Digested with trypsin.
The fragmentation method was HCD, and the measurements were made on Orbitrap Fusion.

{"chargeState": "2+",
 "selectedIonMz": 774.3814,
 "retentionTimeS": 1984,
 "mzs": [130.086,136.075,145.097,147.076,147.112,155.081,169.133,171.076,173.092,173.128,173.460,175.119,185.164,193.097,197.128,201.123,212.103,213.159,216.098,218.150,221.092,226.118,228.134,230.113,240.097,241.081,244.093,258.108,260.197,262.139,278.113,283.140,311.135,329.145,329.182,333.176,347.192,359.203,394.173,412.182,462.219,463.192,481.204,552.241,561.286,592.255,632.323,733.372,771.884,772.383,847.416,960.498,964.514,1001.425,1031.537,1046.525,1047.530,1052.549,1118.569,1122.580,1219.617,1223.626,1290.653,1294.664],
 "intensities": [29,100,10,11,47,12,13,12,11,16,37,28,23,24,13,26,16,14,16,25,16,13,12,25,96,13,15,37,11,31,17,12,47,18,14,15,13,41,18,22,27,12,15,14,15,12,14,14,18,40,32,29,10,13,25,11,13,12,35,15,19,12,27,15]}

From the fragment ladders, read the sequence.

The 2+ precursor ion, m/z 774.3814, has neutral mass 1546.748 Da.

With water plus a proton (19.018) as the starting point, the y ladder from the C-terminus reads:
y1 147.112: +128.094 = K
y2 218.150: +71.038 = A
y3 347.192: +129.042 = E
y4 462.219: +115.027 = D
y5 561.286: +99.067 = V
y6 632.323: +71.037 = A
y7 733.372: +101.049 = T
y8 847.416: +114.044 = N
y9 960.498: +113.082 = L/I
y10 1031.537: +71.039 = A
y11 1118.569: +87.032 = S
y12 1219.617: +101.048 = T
y13 1290.653: +71.036 = A
What remains between the final y ion and the whole peptide (MH+)? 257.10 = a mass that would fit A + W, or C(+57.02) + P, or E + Q

The b series is read from the N-terminus and starts from a proton (1.007):
b2 258.108: +257.101 = a mass that would fit A + W, or C(+57.02) + P, or E + Q
b3 329.145: +71.037 = A

Putting the steps together: [gap 257.101]ATSALNTAVDEAK. This is not a full sequence. Each L may be isoleucine.

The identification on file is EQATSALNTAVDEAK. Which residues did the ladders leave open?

Gap 257.101 -> EQ (257.101)
Whole peptide: calculated 1546.747 Da, measured 1546.748.

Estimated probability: 99%
Identified fragments:
147.112: y1
218.150: y2
347.192: y3
462.219: y4
561.286: y5
632.323: y6
733.372: y7
847.416: y8
960.498: y9
1031.537: y10
1118.569: y11
1219.617: y12
1290.653: y13
258.108: b2
329.145: b3
130.086: y1-NH3
201.123: y2-NH3
329.182: y3-H2O
240.097: b2-H2O
241.081: b2-NH3
311.135: b3-H2O
412.182: b4-H2O
230.113: a2
145.097: internal AT-CO
155.081: internal AT-H2O
173.092: internal AT
216.098: internal NT
228.134: internal LN